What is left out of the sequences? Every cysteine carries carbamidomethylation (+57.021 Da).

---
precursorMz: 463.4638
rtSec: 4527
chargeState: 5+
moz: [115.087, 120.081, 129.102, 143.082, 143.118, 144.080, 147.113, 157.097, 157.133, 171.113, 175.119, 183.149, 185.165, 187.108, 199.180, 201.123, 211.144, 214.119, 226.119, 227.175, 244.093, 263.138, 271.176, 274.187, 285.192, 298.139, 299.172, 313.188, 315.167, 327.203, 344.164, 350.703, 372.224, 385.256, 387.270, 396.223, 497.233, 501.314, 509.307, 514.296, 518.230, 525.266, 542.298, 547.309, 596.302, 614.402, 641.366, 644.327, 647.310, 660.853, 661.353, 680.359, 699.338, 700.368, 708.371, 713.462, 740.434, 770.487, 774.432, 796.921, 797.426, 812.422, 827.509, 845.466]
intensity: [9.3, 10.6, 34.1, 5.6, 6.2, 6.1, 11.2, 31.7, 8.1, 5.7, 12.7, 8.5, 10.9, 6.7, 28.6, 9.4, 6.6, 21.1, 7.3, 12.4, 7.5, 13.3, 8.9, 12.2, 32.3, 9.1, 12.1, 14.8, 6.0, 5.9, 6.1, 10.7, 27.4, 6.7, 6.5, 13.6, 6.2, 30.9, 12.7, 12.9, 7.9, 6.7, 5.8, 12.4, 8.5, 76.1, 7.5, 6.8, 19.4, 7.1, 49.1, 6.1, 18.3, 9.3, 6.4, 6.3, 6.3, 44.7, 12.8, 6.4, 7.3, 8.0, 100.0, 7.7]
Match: AAGVPIIVAINKVDKHEADPQK
Confidence: 90%
Chemical formula: C103H173N29O31
Calculated mass: 2312.2852 Da
Precursor error: -1.1 ppm
Intensity explained: 16%
Backbone bonds with an ion: 8 of 21
Stretches of unproven order: G3-V4, I7-V8, A9-H16, E17-D19, P20-Q21
Assigned peaks:
y1	147.113
y3	372.224
y6++	344.164
y14++	796.921
b2	143.082
b4	299.172
b5	396.223
b6	509.307
y1-H2O	129.102
a2	115.087
a4	271.176
y14++ 13C	797.426
Looks chimeric with: VGGVLNIVR (2+), giving b2 157.097, y1 175.119, b3 214.119, y2 274.187, b4 313.188, y3 387.270, y4 501.314, y5 614.402, y6 713.462, y7 770.487, y8 827.509

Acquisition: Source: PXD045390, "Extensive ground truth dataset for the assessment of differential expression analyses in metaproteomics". Enzymatic digestion was performed using trypsin. The instrument in this experiment was Orbitrap Exploris 480; ions were fragmented by HCD.